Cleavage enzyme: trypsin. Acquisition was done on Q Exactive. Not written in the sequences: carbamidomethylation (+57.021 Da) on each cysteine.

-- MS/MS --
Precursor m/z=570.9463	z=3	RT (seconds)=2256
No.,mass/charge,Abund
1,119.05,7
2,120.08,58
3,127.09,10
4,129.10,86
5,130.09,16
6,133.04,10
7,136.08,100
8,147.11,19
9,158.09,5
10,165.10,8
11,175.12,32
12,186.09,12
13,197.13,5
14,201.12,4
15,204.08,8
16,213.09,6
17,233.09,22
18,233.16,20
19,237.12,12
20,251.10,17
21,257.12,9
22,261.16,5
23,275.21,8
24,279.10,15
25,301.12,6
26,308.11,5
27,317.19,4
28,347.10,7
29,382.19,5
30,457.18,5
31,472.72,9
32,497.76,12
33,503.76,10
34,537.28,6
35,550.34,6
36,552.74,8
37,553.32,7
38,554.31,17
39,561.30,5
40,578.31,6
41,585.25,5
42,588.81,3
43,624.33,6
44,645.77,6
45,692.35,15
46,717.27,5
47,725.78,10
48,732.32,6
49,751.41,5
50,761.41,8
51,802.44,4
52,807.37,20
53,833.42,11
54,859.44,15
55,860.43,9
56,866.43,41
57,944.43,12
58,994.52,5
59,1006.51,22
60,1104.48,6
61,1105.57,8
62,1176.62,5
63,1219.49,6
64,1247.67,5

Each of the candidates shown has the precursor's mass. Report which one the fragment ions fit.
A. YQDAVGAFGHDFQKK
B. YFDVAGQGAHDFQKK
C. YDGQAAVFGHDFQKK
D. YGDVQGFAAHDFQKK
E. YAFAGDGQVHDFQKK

YDGQAAVFGHDFQKK, option C. Count of matched b and y ions: 7 for A, 4 for B, 13 for C, 4 for D and 4 for E.

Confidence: very strong, 99%
Identified fragments: imm. F = 120.08, y1-H2O+ = 129.10, y1-NH3+ = 130.09, imm. Y = 136.08, y1+ = 147.11, a2+ = 251.10, int. GQA = 257.12, y2+ = 275.21, b2+ = 279.10, int. FGHD = 457.18, y8++ = 503.76, y4+ = 550.34, y10++ = 588.81, y11++ = 624.33, b12-H2O++ = 645.77, y6+ = 802.44, y7+ = 859.44, y8+ = 1006.51, y9+ = 1105.57, y10+ = 1176.62, y11+ = 1247.67